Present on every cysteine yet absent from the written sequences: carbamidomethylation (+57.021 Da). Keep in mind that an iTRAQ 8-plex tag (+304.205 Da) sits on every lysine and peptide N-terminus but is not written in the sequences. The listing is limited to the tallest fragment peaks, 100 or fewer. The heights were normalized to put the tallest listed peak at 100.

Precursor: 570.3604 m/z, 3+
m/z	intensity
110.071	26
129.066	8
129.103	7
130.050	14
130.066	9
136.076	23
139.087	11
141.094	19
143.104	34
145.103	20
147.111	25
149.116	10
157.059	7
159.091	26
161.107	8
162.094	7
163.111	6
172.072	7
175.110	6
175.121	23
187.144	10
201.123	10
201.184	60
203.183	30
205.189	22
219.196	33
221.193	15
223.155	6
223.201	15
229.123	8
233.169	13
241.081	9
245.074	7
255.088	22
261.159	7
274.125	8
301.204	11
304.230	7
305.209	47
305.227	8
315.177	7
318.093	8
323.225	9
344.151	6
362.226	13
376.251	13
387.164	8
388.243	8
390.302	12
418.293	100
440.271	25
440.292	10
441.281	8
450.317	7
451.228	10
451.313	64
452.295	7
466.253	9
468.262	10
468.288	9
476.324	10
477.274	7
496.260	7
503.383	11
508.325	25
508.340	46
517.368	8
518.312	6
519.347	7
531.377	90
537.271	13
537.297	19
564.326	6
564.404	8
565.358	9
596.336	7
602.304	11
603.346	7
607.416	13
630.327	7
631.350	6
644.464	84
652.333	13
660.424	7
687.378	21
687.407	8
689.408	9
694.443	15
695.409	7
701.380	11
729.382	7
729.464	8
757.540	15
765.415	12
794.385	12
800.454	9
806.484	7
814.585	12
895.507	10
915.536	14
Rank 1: LLLIGNSSVGK
Assignment confidence: very low
Could also be: LLIIGNSSVGK (very low); ILIIGNSSVGK (very low)
Neutral mass: 1708.059 Da
Interpreted peaks (first sequence):
* 305.209 = cleaved tag
* 390.302 = a1
* 418.293 = b1
* 451.313 = y1
* 468.262 = y7-17^2+
* 503.383 = a2
* 508.340 = y2
* 531.377 = b2
* 607.416 = y3
* 644.464 = b3
* 694.443 = y4
* 757.540 = b4
* 814.585 = b5
* 895.507 = y6

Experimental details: Taxon: Felis catus. Recorded for this sample: time: 7 days post-infection. Cleaved with trypsin. Instrument = TripleTOF 5600.